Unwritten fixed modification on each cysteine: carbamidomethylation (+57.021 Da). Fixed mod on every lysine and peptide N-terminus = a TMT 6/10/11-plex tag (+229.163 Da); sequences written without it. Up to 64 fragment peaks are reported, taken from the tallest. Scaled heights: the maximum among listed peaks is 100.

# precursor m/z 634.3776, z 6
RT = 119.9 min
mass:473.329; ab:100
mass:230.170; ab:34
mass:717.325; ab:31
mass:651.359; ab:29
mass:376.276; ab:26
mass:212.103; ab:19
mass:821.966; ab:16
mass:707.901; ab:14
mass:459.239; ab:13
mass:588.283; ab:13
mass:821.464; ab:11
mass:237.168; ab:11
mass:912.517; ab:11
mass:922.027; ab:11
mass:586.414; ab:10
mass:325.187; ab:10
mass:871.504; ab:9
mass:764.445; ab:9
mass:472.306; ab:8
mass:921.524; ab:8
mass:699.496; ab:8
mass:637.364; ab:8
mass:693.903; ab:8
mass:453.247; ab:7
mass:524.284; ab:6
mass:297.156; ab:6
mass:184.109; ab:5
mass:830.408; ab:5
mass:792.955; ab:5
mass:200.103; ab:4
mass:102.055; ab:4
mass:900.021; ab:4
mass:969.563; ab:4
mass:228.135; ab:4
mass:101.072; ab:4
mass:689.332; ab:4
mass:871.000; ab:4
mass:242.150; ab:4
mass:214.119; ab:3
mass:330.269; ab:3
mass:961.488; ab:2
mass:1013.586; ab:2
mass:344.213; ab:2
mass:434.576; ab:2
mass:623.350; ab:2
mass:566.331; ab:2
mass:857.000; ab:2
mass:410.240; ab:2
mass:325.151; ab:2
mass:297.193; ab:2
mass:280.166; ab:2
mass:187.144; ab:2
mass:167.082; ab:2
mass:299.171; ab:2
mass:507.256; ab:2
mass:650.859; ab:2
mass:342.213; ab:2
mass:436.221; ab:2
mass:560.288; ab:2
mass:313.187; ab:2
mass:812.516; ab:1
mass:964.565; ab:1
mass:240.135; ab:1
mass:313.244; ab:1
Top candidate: NDEELNKLLGGVTIAQGGVLPNIQAVLLPK (very high, 99%)
Mods: only the fixed ones
Molecular formula: C163[13C]12H297N40[15N]3O49
Calculated monoisotopic mass: 3800.2384 Da
Mass error: -4.3 ppm
Explained intensity: 86%
Bond coverage: 17 of 29
Peak assignments: 376.276 -> y1, 473.329 -> y2, 237.168 -> y2^2+, 586.414 -> y3, 699.496 -> y4, 344.213 -> b1, 459.239 -> b2, 588.283 -> b3, 717.325 -> b4, 830.408 -> b5, 651.359 -> b7^2+, 707.901 -> b8^2+, 764.445 -> b9^2+, 792.955 -> b10^2+, 821.464 -> b11^2+, 871.000 -> b12^2+, 921.524 -> b13^2+, 1013.586 -> b15^2+, 912.517 -> b13-H2O^2+, 560.288 -> a3, 689.332 -> a4, 184.109 -> int. PN-CO, 200.103 -> int. AQ, 212.103 -> int. PN, 214.119 -> int. GGV, 228.135 -> int. LN, 242.150 -> int. IQ, 299.171 -> int. QAV, 313.187 -> int. IAQ, 325.187 -> int. LPN, 453.247 -> int. PNIQ, 472.306 -> int. NK, 524.284 -> int. PNIQA, 623.350 -> int. PNIQAV, 101.072 -> imm(Q), 102.055 -> imm(E), 230.170 -> intact tag, 821.966 -> b11^2+ isotope, 922.027 -> b13^2+ isotope

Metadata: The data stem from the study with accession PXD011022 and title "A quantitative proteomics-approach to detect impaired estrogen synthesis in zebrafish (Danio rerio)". Species of origin: Danio rerio. Sample details: material: testis; time: 21 days exposure. Cleaved with trypsin. The experiment used Q Exactive as its mass spectrometer.